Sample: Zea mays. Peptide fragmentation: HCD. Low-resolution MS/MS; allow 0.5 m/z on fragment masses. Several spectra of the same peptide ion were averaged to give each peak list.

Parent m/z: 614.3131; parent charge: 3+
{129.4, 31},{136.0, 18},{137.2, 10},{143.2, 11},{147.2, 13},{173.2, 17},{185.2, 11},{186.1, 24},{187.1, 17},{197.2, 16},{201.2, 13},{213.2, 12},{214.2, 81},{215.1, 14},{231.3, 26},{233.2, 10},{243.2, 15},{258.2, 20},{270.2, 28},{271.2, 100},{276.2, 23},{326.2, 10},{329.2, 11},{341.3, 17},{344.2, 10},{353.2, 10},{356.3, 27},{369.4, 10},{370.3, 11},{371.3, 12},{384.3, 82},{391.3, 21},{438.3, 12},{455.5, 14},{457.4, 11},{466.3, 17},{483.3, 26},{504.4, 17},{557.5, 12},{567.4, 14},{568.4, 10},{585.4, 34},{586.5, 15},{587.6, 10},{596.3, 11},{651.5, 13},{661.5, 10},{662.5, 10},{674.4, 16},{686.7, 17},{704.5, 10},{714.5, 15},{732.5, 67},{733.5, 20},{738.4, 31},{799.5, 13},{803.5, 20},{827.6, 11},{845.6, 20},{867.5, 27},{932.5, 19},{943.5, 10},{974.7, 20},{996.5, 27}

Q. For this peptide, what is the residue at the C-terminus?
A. That is lysine (K).

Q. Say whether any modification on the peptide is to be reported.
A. Yes. To be listed: oxidation on M11.

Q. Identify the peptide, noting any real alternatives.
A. KLETLFLEESM(ox)IDEK
Confidence in the match: very high, 99%
Also possible: n/a

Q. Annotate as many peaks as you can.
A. y1 147.2, a2 214.2, y2-H2O 258.2, y2 276.2, y5^2 326.2, b3 371.3, y3 391.3, y4 504.4, a5 557.5, b5-H2O 567.4, b5 585.4, b5 isotope 586.5, y5 651.5, a6 704.5, b6-H2O 714.5, b6 732.5, b6 isotope 733.5, y6 738.4, b7 845.6, y7 867.5, b8 974.7, y8 996.5

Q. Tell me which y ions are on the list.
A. y1, y2, y3, y4, y5, y6, y7 and y8.

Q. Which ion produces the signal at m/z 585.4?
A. m/z 585.4 is identified as b5, representing the first 5 residues (KLETL), charge 1+.

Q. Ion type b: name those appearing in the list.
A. b3, b5, b6, b7 and b8.